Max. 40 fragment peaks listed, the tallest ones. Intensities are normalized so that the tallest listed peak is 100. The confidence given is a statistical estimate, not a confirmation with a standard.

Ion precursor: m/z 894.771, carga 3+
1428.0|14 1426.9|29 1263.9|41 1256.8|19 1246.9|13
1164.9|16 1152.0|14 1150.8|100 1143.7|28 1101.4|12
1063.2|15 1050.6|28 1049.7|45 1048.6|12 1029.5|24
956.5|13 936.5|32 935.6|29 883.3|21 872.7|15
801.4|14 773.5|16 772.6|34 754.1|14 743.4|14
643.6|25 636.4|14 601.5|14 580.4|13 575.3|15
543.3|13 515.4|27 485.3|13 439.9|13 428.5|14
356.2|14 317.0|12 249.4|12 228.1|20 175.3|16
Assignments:
y1 175.3
y5 515.4
y6 643.6
y7 772.6
y8 935.6
y9 1049.7
y10 1150.8
y11 1263.9
y12 1426.9
b13 1143.7
b14 1256.8
y11-NH3 1246.9
y7+i 773.5
y9+i 1050.6
y12+i 1428.0
Peptide: GAADGLAEDTAGNIYITNYEQGALVR
Posterior probability: 0.90
Chemical formula: C115H180N32O42
Matched intensity: 55%
Bond coverage: 10 of 25
Organism: Deinococcus radiodurans

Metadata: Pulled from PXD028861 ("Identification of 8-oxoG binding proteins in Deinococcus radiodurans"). This sample is of Deinococcus radiodurans R1 = ATCC 13939 = DSM 20539 origin. Digestion enzyme: trypsin. Fragmented using HCD. The fragment scans are low resolution (about ±0.5 m/z).